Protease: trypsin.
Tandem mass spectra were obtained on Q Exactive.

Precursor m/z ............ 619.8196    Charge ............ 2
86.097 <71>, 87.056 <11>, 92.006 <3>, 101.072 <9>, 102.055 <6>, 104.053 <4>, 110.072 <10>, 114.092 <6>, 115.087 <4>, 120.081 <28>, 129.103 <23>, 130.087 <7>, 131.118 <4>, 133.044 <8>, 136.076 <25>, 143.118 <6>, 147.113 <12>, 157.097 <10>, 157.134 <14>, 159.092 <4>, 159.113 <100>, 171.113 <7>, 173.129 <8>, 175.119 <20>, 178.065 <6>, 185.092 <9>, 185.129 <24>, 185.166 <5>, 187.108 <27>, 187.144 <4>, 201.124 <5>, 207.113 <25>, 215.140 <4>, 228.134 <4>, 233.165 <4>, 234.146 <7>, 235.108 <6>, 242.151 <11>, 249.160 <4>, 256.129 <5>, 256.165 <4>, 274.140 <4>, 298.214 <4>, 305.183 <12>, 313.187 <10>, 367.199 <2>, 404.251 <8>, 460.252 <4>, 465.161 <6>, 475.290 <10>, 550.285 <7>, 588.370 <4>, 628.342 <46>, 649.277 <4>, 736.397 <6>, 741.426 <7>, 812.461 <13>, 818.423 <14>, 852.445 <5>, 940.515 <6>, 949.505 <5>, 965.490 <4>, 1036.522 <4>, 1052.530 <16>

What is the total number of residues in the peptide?
A total of 12 residues.

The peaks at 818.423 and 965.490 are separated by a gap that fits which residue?
The observed gap, 147.067, agrees with the residue mass of phenylalanine (F), 147.068.

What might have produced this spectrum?
SVSFDDIAVASK
Assignment confidence: 99%

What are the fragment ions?
159.113 -> a2, 86.097 -> imm L/I, 120.081 -> imm F, 187.108 -> b2, 207.113 -> internal-SF-CO, 185.129 -> internal-IA, 129.103 -> y1-H2O, 1052.530 -> y10, 157.134 -> internal-IA-CO, 818.423 -> y8, 305.183 -> y3, 147.113 -> y1, 242.151 -> internal-AVA, 475.290 -> y5, 404.251 -> y4, 171.113 -> internal-AV, 234.146 -> y2, 130.087 -> y1-NH3, 235.108 -> internal-SF, 465.161 -> internal-SFDD, 143.118 -> internal-AV-CO, 256.129 -> b3-H2O, 965.490 -> y9, 274.140 -> b3, 588.370 -> y6